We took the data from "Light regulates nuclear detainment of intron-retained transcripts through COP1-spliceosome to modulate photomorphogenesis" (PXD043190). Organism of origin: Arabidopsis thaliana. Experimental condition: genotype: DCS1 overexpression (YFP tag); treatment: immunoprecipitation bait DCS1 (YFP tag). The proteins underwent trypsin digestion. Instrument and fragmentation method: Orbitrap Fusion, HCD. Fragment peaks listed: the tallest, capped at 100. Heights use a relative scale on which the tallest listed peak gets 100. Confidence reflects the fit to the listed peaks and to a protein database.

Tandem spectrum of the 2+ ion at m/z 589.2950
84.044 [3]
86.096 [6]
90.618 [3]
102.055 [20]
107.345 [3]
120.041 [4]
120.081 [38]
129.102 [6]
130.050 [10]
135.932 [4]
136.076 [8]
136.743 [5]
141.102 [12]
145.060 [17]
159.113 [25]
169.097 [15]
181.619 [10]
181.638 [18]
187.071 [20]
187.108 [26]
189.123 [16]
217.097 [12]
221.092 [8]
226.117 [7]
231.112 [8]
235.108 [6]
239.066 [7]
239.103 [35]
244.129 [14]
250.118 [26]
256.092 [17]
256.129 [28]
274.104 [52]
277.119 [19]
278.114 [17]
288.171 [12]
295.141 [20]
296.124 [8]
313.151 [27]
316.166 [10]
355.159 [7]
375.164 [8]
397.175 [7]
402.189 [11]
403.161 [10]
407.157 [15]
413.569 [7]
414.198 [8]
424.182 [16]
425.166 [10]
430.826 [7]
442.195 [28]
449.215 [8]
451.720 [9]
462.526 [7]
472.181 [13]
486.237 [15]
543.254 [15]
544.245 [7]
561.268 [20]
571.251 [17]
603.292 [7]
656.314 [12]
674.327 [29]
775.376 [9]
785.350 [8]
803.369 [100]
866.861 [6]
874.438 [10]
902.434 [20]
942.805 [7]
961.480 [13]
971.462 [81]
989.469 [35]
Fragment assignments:
- 189.12: y2
- 449.22: b3
- 603.29: b5
- 674.33: b6
- 803.37: b7
- 402.19: b7^2+
- 902.43: b8
- 451.72: b8^2+
- 989.47: b9
- 874.44: y9-H2O
- 656.31: b6-H2O
- 785.35: b7-H2O
- 971.46: b9-H2O
- 486.24: b9-H2O^2+
- 102.06: a1
- 775.38: a7
- 961.48: a9
- 226.12: internal PGA
- 355.16: internal PGAE
- 84.04: immonium E-H2O
- 136.08: immonium Y
Best candidate: ERYPGAEVSVA, 0.99
PTMs: none
Theoretical neutral mass: 1176.5775 Da
Error: -1.7 ppm
Share of listed intensity explained: 36%
Bond coverage: 6 of 10
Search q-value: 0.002
Order taken from the database: E1-Y3, P4-G5, V10-A11